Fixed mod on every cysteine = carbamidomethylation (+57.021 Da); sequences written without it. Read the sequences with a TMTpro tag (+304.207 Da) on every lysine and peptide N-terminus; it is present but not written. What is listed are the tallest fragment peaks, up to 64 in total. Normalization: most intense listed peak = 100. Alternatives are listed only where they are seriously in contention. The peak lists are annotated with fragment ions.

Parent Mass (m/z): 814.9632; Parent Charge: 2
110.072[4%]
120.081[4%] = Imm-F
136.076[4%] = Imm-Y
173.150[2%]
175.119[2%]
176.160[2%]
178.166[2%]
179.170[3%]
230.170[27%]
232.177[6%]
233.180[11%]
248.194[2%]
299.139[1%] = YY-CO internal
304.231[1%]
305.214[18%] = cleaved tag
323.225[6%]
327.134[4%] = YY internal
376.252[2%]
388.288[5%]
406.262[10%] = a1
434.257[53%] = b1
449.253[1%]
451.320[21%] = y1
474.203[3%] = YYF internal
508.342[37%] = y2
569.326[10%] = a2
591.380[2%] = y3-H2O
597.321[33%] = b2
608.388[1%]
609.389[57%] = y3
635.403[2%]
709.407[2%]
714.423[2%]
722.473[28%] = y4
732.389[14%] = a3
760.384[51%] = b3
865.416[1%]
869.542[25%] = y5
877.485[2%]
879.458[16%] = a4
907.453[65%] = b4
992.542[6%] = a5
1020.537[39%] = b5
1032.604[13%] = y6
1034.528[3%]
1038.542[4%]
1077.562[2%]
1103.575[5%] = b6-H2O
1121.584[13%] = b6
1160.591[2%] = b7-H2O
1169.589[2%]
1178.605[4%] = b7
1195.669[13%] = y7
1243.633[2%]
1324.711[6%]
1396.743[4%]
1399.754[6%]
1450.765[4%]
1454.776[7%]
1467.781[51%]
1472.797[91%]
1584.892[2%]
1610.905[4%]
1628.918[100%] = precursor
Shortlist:
* EYYFITGK (confidence 99%)
Modified residues: only the fixed ones
Monoisotopic mass: 1627.9107 Da
Mass error: +0.7 ppm
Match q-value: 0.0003
Protein: Lymphocyte antigen 75 (LY75, A0A9F3W388)
Protein positions: 1597-1604
Taxon: Python bivittatus
Measured neutral mass: 1627.912 Da
Order taken from the database: none

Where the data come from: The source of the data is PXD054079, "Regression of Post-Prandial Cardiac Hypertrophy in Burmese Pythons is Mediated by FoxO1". Species sampled: Python bivittatus. Sample conditions: material: heart ventricle tissue; mixed: pooled feeding timepoints (TMT multiplex). Cleavage enzyme: trypsin. Spectrometer: Q Exactive HF-X. Multiply charged fragments may be listed at their singly charged m/z, since the data were charge-deconvoluted.